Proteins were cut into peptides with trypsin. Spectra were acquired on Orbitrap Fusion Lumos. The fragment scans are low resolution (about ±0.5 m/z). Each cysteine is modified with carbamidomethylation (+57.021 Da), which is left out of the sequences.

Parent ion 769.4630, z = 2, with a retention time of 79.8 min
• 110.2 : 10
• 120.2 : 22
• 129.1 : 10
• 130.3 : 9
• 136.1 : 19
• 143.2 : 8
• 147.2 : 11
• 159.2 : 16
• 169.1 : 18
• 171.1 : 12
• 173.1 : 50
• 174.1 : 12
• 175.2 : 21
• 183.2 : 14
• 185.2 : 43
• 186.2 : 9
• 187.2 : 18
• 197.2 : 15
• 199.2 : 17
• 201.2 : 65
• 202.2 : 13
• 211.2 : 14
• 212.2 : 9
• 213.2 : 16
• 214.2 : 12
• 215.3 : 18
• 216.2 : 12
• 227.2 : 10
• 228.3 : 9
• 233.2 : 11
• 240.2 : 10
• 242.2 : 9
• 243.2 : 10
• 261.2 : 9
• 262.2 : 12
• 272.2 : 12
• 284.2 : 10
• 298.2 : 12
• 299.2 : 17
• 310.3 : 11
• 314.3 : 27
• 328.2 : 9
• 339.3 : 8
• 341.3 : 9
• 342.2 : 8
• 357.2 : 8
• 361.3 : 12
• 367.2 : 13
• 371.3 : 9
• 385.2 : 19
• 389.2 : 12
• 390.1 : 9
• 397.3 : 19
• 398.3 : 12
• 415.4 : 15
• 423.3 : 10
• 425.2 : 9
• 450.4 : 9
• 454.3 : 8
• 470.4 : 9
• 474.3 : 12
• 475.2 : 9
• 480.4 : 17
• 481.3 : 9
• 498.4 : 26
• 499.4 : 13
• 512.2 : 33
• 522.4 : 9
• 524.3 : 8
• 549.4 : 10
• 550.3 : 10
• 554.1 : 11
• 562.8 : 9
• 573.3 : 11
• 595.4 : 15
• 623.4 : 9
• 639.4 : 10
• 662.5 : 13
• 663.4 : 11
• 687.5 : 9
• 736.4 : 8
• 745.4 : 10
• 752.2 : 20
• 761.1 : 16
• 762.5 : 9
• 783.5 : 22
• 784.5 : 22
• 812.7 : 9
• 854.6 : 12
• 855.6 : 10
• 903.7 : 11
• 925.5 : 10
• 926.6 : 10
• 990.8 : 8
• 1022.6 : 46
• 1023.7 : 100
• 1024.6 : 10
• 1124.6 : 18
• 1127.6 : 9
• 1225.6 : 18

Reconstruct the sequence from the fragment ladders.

Precursor (2+) at m/z 769.4630: neutral mass 1536.911 Da.

Here is the y series, read from the C-terminus and starting from water plus a proton (19.018):
y1 147.2: +128.2 = K/Q
y2 262.2: +115.0 = D
y3 361.3: +99.1 = V
y4 474.3: +113.0 = L/I
y5 573.3: +99.0 = V
y7 783.5: +210.2 = a mass that would fit L/I + P
y8 854.6: +71.1 = A
y9 925.5: +70.9 = A
y10 1022.6: +97.1 = P
The whole peptide (MH+) lies 515.3 above the last y ion, matching an unresolved gap

b series, read from the N-terminus, starting from a proton (1.007):
b2 201.2: +200.2 = a mass that would fit A + E, or L/I + S, or T + V
b3 314.3: +113.1 = L/I
b4 415.4: +101.1 = T

The complement of y 1022.6 lies 100.9 from b 415.4: T

What the steps support is <gap 200.2>LTTPAA<gap 210.2>VLVD(K/Q); they leave the rest open. Each L may be isoleucine.

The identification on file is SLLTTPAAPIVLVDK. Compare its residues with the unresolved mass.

200.2 Da is SL, whose residues add up to 200.116.
210.2 Da is PI, whose residues add up to 210.137.
Whole peptide: calculated 1536.913 Da, measured 1536.911.

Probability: 0.99
Fragment annotation:
  201.2 b2
  173.1 a2
  1022.6 y10
  512.2 y10++
  314.3 b3
  498.4 b5-H2O
  783.5 y7
  397.3 b4-H2O
  595.4 b6-H2O
  415.4 b4
  183.2 b2-H2O
  854.6 y8
  361.3 y3
  262.2 y2
  474.3 y4
  573.3 y5
  147.2 y1
  925.5 y9
  129.1 y1-H2O